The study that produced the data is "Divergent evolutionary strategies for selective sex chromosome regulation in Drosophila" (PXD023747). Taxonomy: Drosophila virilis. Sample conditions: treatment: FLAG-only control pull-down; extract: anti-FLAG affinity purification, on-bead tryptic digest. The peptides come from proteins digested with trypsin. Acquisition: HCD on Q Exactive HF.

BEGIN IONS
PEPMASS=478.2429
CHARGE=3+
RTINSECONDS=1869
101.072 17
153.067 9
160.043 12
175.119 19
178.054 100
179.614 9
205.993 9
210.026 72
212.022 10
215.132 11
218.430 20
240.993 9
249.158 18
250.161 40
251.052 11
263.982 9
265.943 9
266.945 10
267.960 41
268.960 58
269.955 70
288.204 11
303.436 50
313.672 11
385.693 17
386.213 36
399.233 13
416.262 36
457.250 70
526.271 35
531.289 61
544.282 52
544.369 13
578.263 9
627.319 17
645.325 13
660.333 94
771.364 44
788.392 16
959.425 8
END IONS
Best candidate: RQTASTQEDQLR
Reliability: firm
Molecular formula: C56H97N21O23
Calculated monoisotopic mass: 1431.7066 Da
Mass error: +0.2 ppm
Matched intensity: 47%
Backbone bonds with an ion: 9 of 11
From protein: Exosome complex component 10 homolog (Dvir\GJ23053, B4M173)
Residues: 647-658
Measured neutral mass: 1431.707 Da
Order taken from the database: R1-T3
Ions assigned:
* 175.12 = y1 +R
* 288.20 = y2 +L
* 416.26 = y3 +Q
* 531.29 = y4 +D
* 660.33 = y5 +E
* 788.39 = y6 +Q
* 386.21 = b3 +RQT
* 457.25 = b4 +A
* 544.28 = b5 +S
* 645.33 = b6 +T
* 399.23 = y3-NH3
* 771.36 = y6-NH3
* 385.69 = y6-H2O^2
* 526.27 = b5-H2O
* 627.32 = b6-H2O
* 101.07 = imm. Q